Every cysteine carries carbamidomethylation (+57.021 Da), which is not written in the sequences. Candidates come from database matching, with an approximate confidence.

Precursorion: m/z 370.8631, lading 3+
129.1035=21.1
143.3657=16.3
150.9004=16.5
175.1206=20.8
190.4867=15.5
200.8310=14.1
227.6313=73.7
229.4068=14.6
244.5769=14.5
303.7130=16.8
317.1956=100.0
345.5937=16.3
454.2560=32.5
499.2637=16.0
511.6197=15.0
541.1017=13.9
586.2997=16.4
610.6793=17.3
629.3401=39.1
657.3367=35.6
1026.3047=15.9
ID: VRDAGSAHAAR
Posterior probability: 99%
Other candidates: -
Modifications: none; Formula: C44H75N19O15; Share of listed intensity explained: 62%; Bonds covered: 5 of 10; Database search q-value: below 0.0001; Precursor neutral mass: 1109.567 Da; Residues whose order the peaks leave open: V1-G5
Ions assigned:
m/z 317.1956: y3+
m/z 227.6313: y4++
m/z 629.3401: a7+
m/z 657.3367: b7+
m/z 454.2560: y4+
m/z 175.1206: y1+
m/z 586.2997: b6+
m/z 499.2637: b5+

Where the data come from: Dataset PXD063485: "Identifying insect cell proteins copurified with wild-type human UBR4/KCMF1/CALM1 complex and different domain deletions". Sample organism: Trichoplusia ni. Complexes overexpressed in High Five cells, purified by HisTrap and size-exclusion chromatography; in-solution urea denaturation, DTT/IAA, digestion with trypsin, LysC or AspN (semi-specific N-terminal search); Orbitrap Exploris 480. Sample details: strain: High Five cells; material: purified recombinant human UBR4/KCMF1/CALM1 complex with copurified insect proteins; extract: HisTrap affinity and size-exclusion purification. Peptides were produced with trypsin as the protease. Setup: Orbitrap Exploris 480, HCD.